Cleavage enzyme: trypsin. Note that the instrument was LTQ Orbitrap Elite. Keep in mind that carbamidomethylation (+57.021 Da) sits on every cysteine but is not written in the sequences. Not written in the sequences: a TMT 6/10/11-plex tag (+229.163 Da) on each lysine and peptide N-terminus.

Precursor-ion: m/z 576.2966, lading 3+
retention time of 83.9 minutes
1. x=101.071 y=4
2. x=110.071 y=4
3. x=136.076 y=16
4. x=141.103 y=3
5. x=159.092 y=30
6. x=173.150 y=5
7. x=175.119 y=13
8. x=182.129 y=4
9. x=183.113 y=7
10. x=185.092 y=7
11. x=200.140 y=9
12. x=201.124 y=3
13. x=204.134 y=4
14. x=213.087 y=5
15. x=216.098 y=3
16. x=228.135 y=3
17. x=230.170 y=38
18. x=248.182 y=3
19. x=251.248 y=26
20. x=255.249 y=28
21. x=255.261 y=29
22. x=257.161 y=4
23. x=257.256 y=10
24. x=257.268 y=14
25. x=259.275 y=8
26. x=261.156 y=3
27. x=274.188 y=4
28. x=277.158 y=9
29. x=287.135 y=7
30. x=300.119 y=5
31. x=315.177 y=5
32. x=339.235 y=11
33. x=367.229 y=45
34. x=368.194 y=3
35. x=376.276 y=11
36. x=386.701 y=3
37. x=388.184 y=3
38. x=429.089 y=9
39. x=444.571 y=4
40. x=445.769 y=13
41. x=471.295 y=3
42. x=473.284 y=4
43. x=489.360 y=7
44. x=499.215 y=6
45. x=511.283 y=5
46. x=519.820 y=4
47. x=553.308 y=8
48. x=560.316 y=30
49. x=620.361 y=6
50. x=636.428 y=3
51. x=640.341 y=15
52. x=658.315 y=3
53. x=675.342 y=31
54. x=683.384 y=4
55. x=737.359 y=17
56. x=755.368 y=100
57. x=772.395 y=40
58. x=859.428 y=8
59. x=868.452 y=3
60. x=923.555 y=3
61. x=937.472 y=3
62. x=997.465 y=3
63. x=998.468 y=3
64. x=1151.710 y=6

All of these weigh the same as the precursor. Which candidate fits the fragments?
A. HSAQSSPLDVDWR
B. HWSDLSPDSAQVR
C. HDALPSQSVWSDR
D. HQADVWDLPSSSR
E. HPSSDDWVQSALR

Answer: B

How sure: near certain, 99%
Ion assignments: 755.368 [b4], 367.229 [b1], 772.395 [y7], 230.170 [cleaved tag], 675.342 [y6], 560.316 [y5], 159.092 [W immonium], 737.359 [b4-H2O], 640.341 [b3], 175.119 [y1], 339.235 [a1], 200.140 [QV-CO internal], 277.158 [b2 2+], 553.308 [b2], 859.428 [y8], 287.135 [SAQ internal], 183.113 [LS-H2O internal], 185.092 [SP internal], 499.215 [PDSAQ internal], 213.087 [PD internal], 300.119 [SPD internal], 473.284 [y4], 101.071 [Q immonium], 257.161 [y2-NH3], 274.188 [y2], 110.071 [H immonium], 386.701 [y7 2+], 658.315 [y6-NH3], 228.135 [QV internal], 868.452 [b5], 937.472 [b6-H2O], 201.124 [LS internal]